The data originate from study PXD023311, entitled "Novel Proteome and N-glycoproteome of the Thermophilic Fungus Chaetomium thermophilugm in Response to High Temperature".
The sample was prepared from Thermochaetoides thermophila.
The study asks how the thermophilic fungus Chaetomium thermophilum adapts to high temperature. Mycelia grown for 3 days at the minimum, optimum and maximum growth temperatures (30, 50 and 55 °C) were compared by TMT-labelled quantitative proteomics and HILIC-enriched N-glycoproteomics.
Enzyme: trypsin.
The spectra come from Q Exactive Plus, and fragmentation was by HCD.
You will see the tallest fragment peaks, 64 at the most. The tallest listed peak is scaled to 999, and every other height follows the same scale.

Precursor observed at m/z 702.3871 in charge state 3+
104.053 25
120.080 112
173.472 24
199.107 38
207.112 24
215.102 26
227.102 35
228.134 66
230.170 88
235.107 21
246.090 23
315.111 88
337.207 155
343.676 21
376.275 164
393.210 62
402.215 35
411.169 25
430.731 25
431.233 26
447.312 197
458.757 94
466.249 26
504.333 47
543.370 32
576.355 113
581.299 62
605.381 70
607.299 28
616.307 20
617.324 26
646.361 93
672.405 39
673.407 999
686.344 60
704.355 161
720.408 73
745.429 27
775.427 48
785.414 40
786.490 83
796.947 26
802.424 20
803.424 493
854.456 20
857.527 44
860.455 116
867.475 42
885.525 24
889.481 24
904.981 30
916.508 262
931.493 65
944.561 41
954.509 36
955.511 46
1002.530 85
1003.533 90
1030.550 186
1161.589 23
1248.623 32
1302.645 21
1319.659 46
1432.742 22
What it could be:
- [TMT6plex]-SWGGSVINMSALPEAK[TMT6plex]	99%
Modifications: a TMT 6/10/11-plex tag on the N-terminus and a TMT 6/10/11-plex tag on K16
Elemental formula: C88[13C]8H155N21[15N]2O27S
Theoretical neutral mass: 2104.1393 Da
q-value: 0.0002
Source protein: S-methyl-5'-thioadenosine phosphorylase (CTHT_0044080, G0S904)
Residues: 190-205
Protein's organism: Chaetomium thermophilum
Order not shown by the fragments: S1-G4
Explained peaks: immonium M (104.05), internal-PE-CO (199.11), internal-PE (227.10), internal-IN (228.13), whole tag (230.17), internal-NM (246.09), y4++ (337.21), y1 (376.28), y2 (447.31), y3 (576.36), b4 (617.32), y4 (673.41), b5-H2O (686.34), b5 (704.36), a6 (775.43), b6-H2O (785.41), y5 (786.49), b6 (803.42), y6 (857.53), b7 (916.51), y7 (944.56), b8 (1030.55), b9 (1161.59), b10 (1248.62), b11 (1319.66), b12 (1432.74)
Probably co-isolated: [TMT6plex]-VSTEVDAAFSFDTQK[TMT6plex] [z=3] - y2 (504.33), y3 (605.38), b4 (646.36), y4 (720.41), b5 (745.43), b6 (860.46), y5 (867.48), b7 (931.49), y6 (954.51), b8 (1002.53)